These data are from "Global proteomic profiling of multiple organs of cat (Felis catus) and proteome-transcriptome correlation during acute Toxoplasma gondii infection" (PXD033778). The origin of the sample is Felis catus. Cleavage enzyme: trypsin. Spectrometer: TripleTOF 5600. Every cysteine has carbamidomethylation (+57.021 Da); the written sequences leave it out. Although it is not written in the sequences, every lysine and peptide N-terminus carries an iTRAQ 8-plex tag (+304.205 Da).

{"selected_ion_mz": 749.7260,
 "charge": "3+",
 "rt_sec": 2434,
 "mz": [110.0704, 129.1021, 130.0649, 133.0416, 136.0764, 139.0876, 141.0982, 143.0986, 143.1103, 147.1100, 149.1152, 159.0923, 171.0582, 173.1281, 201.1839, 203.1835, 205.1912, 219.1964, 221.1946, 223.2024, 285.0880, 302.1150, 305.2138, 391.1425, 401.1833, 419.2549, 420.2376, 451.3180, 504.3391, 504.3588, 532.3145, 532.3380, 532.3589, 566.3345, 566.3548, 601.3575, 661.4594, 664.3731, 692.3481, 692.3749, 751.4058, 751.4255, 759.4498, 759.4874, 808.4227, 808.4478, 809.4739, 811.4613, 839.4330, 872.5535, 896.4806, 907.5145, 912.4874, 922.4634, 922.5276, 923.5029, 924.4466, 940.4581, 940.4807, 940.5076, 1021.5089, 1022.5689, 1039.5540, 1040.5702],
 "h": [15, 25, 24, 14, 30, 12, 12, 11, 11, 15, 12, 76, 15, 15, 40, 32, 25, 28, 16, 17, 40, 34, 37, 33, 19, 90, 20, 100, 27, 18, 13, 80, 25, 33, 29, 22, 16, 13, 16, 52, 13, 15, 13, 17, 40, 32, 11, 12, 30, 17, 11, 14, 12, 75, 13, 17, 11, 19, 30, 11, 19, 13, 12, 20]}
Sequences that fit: {"NICFTVWDVGGQDK": "confident, 99%"}
Chemical formula: C86[13C]14H155N25[15N]2O29S
Monoisotopic mass: 2246.1615 Da
Precursor error: -2.4 ppm
Bond coverage: 10 of 13
Observed mass: 2246.156 Da
Peak identities: 133.0416 [immonium C(cam)], 159.0923 [immonium W], 302.1150 [int WD], 305.2138 [tag ion], 401.1833 [int VWD], 419.2549 [b(1)], 451.3180 [y(1)], 504.3391 [a(2)], 532.3380 [b(2)], 664.3731 [a(3)], 692.3749 [b(3)], 751.4255 [y(4)], 808.4478 [y(5)], 839.4330 [b(4)], 907.5145 [y(6)], 912.4874 [a(5)], 922.4634 [b(5)-H2O], 940.4807 [b(5)], 1039.5540 [b(6)]